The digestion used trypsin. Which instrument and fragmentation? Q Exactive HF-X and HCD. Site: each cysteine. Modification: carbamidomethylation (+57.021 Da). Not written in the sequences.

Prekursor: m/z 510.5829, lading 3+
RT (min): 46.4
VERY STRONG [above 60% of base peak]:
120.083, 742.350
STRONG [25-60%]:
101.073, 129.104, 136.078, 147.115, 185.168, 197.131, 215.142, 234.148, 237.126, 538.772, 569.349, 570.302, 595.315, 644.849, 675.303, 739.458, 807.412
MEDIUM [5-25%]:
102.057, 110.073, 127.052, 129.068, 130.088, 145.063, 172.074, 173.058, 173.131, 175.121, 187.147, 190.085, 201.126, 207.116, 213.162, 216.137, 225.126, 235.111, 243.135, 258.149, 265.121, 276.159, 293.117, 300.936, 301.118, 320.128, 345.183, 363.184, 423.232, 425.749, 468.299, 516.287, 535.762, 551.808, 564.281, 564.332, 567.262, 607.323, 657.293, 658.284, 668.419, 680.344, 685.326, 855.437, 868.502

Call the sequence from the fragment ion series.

The precursor is at m/z 510.5829, its charge is 3+, and its neutral mass is 1528.727 Da.

The y ions, taken from the C-terminus, build up from water plus a proton (19.018):
y1 147.115: +128.097 = K
y2 276.159: +129.044 = E
y3 423.232: +147.073 = F
y4 570.302: +147.070 = F
y5 685.326: +115.024 = D
y6 742.350: +57.024 = G
y7 855.437: +113.087 = L/I
Final y -> MH+: 674.30 = an unassigned stretch

b ions read from the N-terminal end; the starting point is a proton (1.007):
b2 216.137: +215.130 = a gap, perhaps K + S
b3 345.183: +129.046 = E
b(n) 675.303: +330.120 = an unassigned stretch

Result: {215.130}E{330.120}LGDFFEK, incomplete where a mass is shown. Any L could be I.

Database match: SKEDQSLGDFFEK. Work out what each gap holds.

Gap 215.130 -> SK (215.127)
Gap 330.120 -> DQS (330.118)
Calculated mass 1528.705 Da; observed 1528.727 Da.

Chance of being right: 99%
Identified fragments: y1+ = 147.115; y2+ = 276.159; y3+ = 423.232; y4+ = 570.302; y5+ = 685.326; y6+ = 742.350; y7+ = 855.437; y9++ = 535.762; b2+ = 216.137; b3+ = 345.183; b6+ = 675.303; y1-H2O+ = 129.104; y1-NH3+ = 130.088; y2-H2O+ = 258.149; b6-H2O+ = 657.293; b6-NH3+ = 658.284; internal GDF = 320.128; Q immonium = 101.073; E immonium = 102.057; F immonium = 120.083
Apparently also in the isolation window: DGQEAYEAVTHALK (3+, m/z 511.26): b2+ = 173.058; b3+ = 301.118; y4+ = 468.299; y5+ = 569.349; y6+ = 668.419; y7+ = 739.458; y8+ = 868.502